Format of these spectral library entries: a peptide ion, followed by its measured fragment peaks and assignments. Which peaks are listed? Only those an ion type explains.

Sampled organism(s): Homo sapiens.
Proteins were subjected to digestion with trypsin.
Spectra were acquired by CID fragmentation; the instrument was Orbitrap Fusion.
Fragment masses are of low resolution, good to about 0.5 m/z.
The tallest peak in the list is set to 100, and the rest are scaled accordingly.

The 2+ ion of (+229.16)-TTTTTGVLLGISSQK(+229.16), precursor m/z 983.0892
331.2	6	b1
376.3	12	y1
432.2	6	b2
504.3	8	y2
533.3	10	b3
591.3	17	y3
616.4	6	b4-H2O
634.3	16	b4
678.4	56	y4
707.4	5	a5
717.4	9	b5-H2O or y12²⁺
735.4	16	b5
791.4	15	y5
792.4	27	b6
848.5	100	y6
849.5	9	y6 iso1
863.5	13	a7
891.5	62	b7
892.4	5	b7 iso1
961.4	84	y7
974.2	22	prec-H2O²⁺
1004.6	59	b8
1005.5	8	b8 iso1
1074.6	64	y8
1075.5	5	y8 iso1
1099.6	4	b9-H2O
1117.6	70	b9
1118.7	7	b9 iso1
1173.7	14	y9
1174.7	35	b10
1175.6	4	b10 iso1
1230.7	40	y10
1231.7	6	y10 iso1
1259.7	5	a11
1287.7	36	b11
1288.8	4	b11 iso1
1331.8	36	y11
1374.8	13	b12
1432.8	22	y12
1443.7	7	b13-H2O
1533.8	15	y13
1571.8	4	b14-H2O
1589.8	9	b14
1634.9	14	y14
P(correct): 99%

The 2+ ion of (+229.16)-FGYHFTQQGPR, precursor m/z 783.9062
377.2	45	b1
434.3	31	b2
569.5	26	a3
597.2	57	b3
706.4	52	a4
734.4	51	b4
775.0	100	prec-H2O²⁺
833.4	67	y7
970.4	65	y8
982.4	17	b6
1110.5	20	b7
1133.5	22	y9
1190.5	65	y10
1238.6	44	b8
1295.6	19	b9
1392.6	26	b10
P(correct): 99%

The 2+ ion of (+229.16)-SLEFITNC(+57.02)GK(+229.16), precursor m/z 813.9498
317.2	16	b1
376.2	13	y1
402.3	11	a2
430.2	23	b2
433.3	20	y2
531.3	9	a3
559.3	70	b3
560.4	25	b3 iso1
593.3	25	y3
594.2	12	y3 iso1
706.4	49	b4
707.4	75	y4
708.3	25	y4 iso1
805.7	100	prec-NH3²⁺
808.3	32	y5
819.5	21	b5
920.5	14	b6
921.5	33	y6
1034.5	22	b7
1035.5	10	b7 iso1
1068.5	40	y7
1197.7	15	y8
P(correct): 99%

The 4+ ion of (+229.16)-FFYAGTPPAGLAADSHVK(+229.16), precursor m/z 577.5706
350.3	13	y4²⁺
376.3	7	y1
458.9	12	b6²⁺ or y12-H2O³⁺
464.8	49	y12³⁺
475.3	3	y2
498.4	66	y13³⁺
511.5	11	y14-H2O³⁺
563.9	7	y9²⁺
573.2	53	prec-H2O⁴⁺
648.0	100	y11²⁺
687.4	4	b3
688.4	2	b3 iso1
696.6	62	y12²⁺
758.4	8	b4
759.4	5	b4 iso1
815.5	5	b5
816.5	2	b5 iso1
916.4	16	b6
917.4	9	b6 iso1
P(correct): 99%

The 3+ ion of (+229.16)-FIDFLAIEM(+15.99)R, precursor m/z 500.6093
282.7	13	y4²⁺
318.2	28	y5²⁺
322.1	9	y2
374.7	13	y6²⁺
376.7	5	b4²⁺
433.3	68	b5²⁺
448.3	3	y7²⁺
451.1	49	y3
452.1	6	y3 iso1
468.8	99	b6²⁺
494.6	5	prec-H2O³⁺
516.4	2	b7-H2O²⁺
525.3	85	b7²⁺
546.2	3	y4-H2O
564.2	91	y4
565.2	17	y4 iso1
589.9	18	b8²⁺
605.2	15	b3
606.2	3	b3 iso1
617.3	3	y5-H2O
635.2	100	y5
636.2	18	y5 iso1
663.4	7	b9²⁺
748.4	4	y6
752.3	81	b4
753.3	16	b4 iso1
865.4	37	b5
866.4	10	b5 iso1
936.4	36	b6
937.5	11	b6 iso1
1049.5	1	b7
P(correct): 99%

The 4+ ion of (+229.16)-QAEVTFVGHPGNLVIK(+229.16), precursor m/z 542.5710
245.2	7	y2²⁺
376.3	16	y1
377.3	2	y1 iso1
489.3	55	y2
490.3	9	y2 iso1
558.3	2	b3
582.5	5	y9²⁺
588.5	4	y3
631.9	5	y10²⁺
705.5	4	y11²⁺
734.0	12	b12²⁺
790.6	100	b13²⁺
839.9	22	b14²⁺
P(correct): 99%